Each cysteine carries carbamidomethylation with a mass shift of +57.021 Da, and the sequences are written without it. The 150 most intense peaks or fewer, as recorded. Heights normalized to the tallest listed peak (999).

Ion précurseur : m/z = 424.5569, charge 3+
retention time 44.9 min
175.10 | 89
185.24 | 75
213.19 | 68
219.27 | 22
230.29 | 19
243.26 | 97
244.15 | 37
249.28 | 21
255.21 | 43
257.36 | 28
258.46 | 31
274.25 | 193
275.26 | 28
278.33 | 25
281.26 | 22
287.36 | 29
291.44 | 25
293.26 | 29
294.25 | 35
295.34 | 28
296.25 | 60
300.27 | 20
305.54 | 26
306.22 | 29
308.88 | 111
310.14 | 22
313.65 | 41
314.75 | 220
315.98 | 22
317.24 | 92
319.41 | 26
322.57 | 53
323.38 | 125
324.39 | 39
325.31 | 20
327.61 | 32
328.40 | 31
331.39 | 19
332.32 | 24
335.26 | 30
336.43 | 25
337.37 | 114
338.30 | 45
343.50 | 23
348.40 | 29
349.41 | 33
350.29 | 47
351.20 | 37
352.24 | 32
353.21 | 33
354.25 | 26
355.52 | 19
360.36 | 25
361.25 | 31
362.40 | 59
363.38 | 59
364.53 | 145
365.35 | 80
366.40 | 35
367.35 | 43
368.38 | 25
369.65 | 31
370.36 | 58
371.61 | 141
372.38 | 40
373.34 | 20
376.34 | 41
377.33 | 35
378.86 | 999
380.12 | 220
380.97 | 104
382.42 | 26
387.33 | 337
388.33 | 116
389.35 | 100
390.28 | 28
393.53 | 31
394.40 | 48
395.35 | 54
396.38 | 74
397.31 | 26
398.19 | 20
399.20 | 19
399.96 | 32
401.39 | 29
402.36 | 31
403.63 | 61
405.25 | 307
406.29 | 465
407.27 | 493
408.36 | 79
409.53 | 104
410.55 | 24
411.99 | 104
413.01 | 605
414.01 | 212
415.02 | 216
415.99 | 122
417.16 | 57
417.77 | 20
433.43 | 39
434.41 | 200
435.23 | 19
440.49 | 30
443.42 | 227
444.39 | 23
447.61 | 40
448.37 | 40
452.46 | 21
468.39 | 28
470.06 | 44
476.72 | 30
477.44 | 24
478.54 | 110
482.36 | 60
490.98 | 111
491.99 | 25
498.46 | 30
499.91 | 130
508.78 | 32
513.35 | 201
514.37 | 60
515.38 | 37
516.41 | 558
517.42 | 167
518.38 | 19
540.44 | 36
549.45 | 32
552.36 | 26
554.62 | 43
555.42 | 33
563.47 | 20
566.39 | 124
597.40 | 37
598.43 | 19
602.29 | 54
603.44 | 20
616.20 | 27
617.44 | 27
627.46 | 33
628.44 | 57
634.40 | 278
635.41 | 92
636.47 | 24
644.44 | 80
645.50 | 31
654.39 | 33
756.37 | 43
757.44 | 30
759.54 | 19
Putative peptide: QEEQLQRQGR - doubtful
Precursor neutral mass: 1270.649 Da
Assignments: 175.10 y1, 314.75 b5(2+), 378.86 b6(2+), 387.33 b3, 388.33 b3 isotope, 443.42 y7(2+), 516.41 y4, 517.42 y4 isotope, 756.37 b6

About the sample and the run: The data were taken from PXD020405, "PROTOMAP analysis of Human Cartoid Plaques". Sample: Homo sapiens. Recorded for this sample: material: carotid atherosclerotic plaque tissue; clinical group: carotid atherosclerosis; method: SDS-PAGE in-gel tryptic digest, label-free LC-MS/MS; fraction: gel band 1. The sample was digested using trypsin. The experiment used CID for fragmentation. Fragments were measured at unit resolution, so match them within 0.5 m/z.